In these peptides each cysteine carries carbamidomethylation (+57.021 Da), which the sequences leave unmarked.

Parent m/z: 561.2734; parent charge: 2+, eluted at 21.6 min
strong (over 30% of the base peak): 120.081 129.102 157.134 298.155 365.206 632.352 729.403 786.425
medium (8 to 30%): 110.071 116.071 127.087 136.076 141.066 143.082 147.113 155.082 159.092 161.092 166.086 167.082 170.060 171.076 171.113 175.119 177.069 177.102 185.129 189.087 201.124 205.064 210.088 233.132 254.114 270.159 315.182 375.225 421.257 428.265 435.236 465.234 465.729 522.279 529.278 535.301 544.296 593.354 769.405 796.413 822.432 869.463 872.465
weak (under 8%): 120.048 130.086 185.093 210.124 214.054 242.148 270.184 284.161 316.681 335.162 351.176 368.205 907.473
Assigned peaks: 120.081 Imm-F; 161.092 a_2; 166.086 y_1; 171.076 b_2-H2O; 189.087 b_2; 316.681 y_5^2+; 365.206 y_6^2+; 368.205 PNR internal; 421.257 y_3; 529.278 precursor-CH4SO^2+; 535.301 y_4; 632.352 y_5; 729.403 y_6; 769.405 y_7-NH3; 786.425 y_7; 869.463 y_8-CH4SO
Assignment: STM[Oxidation]GPPNRVF [99%]
Theoretical neutral mass: 1120.5335 Da
Mass error: -1.1 ppm
Share of listed intensity explained: 39%
Bonds covered: 7 of 9
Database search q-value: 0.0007
Taxon: Arabidopsis thaliana
Measured neutral mass: 1120.532 Da

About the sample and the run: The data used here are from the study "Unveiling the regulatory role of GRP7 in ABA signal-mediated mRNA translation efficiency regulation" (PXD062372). Species: Arabidopsis thaliana. The protease used was trypsin. Method used for fragmentation: HCD.